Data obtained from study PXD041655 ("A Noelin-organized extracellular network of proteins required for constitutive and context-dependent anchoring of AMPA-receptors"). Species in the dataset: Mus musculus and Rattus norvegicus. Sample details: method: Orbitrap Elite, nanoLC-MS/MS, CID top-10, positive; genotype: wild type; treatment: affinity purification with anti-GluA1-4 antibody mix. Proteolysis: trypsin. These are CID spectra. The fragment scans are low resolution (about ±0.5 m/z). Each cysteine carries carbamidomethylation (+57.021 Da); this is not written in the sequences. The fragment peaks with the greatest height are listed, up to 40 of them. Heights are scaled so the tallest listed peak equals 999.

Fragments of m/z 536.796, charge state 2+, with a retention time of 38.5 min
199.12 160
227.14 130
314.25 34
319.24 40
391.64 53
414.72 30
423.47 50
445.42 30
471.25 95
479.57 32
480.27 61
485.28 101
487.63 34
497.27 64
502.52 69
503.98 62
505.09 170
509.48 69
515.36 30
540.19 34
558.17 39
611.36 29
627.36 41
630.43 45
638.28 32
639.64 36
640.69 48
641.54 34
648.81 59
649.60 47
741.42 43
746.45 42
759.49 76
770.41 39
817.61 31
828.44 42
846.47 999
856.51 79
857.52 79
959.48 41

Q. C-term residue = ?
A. Residue: lysine (K).

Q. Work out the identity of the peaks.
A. y3 +TAK = 319.24; y5 +PV = 515.36; y6 +D = 630.43; y7 +T(+27.99) = 759.49; y8 +S = 846.47; y9 +L = 959.48; y9++ = 480.27; b2 +LL = 227.14; b3 +S = 314.25; y5-H2O = 497.27; y7-H2O = 741.42; y8-H2O = 828.44; y9-H2O++ = 471.25; b5-H2O = 540.19; a2 = 199.12; a6 = 627.36

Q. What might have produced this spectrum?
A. LLST(+27.99)DPVTAK (0.90)

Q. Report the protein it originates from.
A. AP-2 complex subunit beta (Ap2b1, Q9DBG3, Mus musculus), residues 529 to 538 (not unique: other genes encoding it, 1).